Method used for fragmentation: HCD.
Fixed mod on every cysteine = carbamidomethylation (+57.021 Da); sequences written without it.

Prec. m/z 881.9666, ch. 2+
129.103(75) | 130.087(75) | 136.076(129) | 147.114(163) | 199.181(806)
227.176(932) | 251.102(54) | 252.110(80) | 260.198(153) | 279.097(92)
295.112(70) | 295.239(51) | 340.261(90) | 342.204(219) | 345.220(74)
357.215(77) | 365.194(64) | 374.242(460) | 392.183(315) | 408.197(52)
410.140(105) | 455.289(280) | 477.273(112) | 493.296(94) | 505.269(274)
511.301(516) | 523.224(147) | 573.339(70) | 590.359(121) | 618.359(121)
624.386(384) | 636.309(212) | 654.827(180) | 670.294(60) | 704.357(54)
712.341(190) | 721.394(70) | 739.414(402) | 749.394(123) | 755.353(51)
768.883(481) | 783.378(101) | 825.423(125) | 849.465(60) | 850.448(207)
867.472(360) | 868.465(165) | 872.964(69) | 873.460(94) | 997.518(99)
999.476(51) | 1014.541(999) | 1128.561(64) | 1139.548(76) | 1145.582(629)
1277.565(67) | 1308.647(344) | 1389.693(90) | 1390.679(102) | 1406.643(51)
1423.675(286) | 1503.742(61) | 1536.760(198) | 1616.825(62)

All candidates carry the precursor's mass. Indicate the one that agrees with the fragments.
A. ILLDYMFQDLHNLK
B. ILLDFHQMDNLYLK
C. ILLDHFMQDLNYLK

Option A, ILLDYMFQDLHNLK. Count the b and y ions that match: 25 for A, 16 for B and 15 for C.

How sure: 99%
Fragment annotation: 1014.54 (y8) | 227.18 (b2) | 199.18 (a2) | 1145.58 (y9) | 511.30 (y4) | 768.88 (y12(2+)) | 374.24 (y3) | 739.41 (y6) | 624.39 (y5) | 867.47 (y7) | 1308.65 (y10) | 392.18 (internal LDY) | 1423.68 (y11) | 455.29 (b4) | 505.27 (internal LLDY) | 342.20 (internal LLD) | 850.45 (y7-NH3) | 1536.76 (y12) | 712.34 (y11(2+)) | 654.83 (y10(2+)) | 147.11 (y1) | 260.20 (y2) | 523.22 (internal LDYM) | 136.08 (Y immonium) | 825.42 (y13(2+)) | 749.39 (b6) | 590.36 (a5) | 618.36 (b5) | 410.14 (internal DYM) | 997.52 (y8-NH3) | 873.46 (p-NH3(2+)) | 279.10 (internal DY) | 340.26 (b3) | 1389.69 (b11) | 252.11 (internal HN) | 357.22 (y3-NH3) | 1139.55 (b9) | 129.10 (y1-H2O) | 130.09 (y1-NH3) | 721.39 (a6) | 295.11 (internal YM) | 872.96 (p-H2O(2+)) | 1128.56 (y9-NH3) | 365.19 (internal LHN) | 1616.83 (b13) | 1503.74 (b12) | 849.47 (y7-H2O) | 251.10 (internal DY-CO) | 1406.64 (y11-NH3)